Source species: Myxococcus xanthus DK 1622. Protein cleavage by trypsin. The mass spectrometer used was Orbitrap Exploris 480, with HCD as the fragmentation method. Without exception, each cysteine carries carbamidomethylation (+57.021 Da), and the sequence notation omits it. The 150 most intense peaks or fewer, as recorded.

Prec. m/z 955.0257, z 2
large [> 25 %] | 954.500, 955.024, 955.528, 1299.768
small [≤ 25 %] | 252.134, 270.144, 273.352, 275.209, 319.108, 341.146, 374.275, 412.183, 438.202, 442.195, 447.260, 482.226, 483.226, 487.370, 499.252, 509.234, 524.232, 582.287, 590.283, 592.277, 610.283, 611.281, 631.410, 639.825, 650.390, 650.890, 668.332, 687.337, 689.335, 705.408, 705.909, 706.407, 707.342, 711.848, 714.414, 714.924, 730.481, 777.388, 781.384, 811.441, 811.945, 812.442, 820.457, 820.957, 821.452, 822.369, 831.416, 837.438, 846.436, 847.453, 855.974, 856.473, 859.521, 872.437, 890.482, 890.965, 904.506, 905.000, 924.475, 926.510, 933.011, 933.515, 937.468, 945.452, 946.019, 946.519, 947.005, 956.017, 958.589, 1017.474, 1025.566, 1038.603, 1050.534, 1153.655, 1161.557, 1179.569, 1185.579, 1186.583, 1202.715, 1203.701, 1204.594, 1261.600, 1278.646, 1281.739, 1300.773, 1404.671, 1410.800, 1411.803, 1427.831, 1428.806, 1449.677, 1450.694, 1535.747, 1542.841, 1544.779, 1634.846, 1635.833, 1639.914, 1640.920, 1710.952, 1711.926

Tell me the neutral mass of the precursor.
By the relation M = (m/z − 1.00728) × 2, M is 1908.037 Da.

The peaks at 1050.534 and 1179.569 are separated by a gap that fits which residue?
The residue mass of glutamate (E) is 129.043, which matches the gap of 129.035.

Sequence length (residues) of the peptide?
Peptide length = 18 residues.

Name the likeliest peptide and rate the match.
TPAPDQPPFVEVGSIVKK
Confidence in the match: confident
Competing matches: none found

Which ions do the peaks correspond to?
b3-H2O = 252.134 | b3 = 270.144 | y2 = 275.209 | PDQ internal = 341.146 | y3 = 374.275 | APDQ internal = 412.183 | PDQP internal = 438.202 | b5 = 482.226 | b5 13C = 483.226 | y4 = 487.370 | PAPDQ internal = 509.234 | a6 = 582.287 | b6-H2O = 592.277 | b6 = 610.283 | b6 13C = 611.281 | y6 = 631.410 | y12++ = 650.390 | y12++ 13C = 650.890 | b7-H2O = 689.335 | y13-H2O++ = 705.408 | y13-NH3++ = 705.909 | y13-NH3++ 13C = 706.407 | b7 = 707.342 | y13++ = 714.414 | y7 = 730.481 | y15-H2O++ = 811.441 | y15-H2O++ 13C = 811.945 | y15-H2O++ 13C2 = 812.442 | y15++ = 820.457 | y15++ 13C = 820.957 | y15++ 13C2 = 821.452 | y16-NH3++ = 847.453 | y16++ = 855.974 | y16++ 13C = 856.473 | y8 = 859.521 | y17++ = 904.506 | y17++ 13C = 905.000 | p-H2O++ = 946.019 | p-H2O++ 13C = 946.519 | p++ = 955.024 | p++ 13C = 955.528 | y9 = 958.589 | b10 = 1050.534 | b11-H2O = 1161.557 | b11 = 1179.569 | y11 = 1202.715 | b12-NH3 = 1261.600 | b12 = 1278.646 | y12-H2O = 1281.739 | y12 = 1299.768 | y12 13C = 1300.773 | b14-H2O = 1404.671 | y13-NH3 = 1410.800 | y13-NH3 13C = 1411.803 | y13 = 1427.831 | b15 = 1535.747 | y14 = 1542.841 | b16 = 1634.846 | y15 = 1639.914 | y15 13C = 1640.920 | y16 = 1710.952

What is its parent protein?
Biotin carboxyl carrier protein of acetyl-CoA carboxylase (accB, Q1D0B8), residues 135 to 152.

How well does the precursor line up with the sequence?
+0.6 ppm, based on a calculated m/z of 955.0251.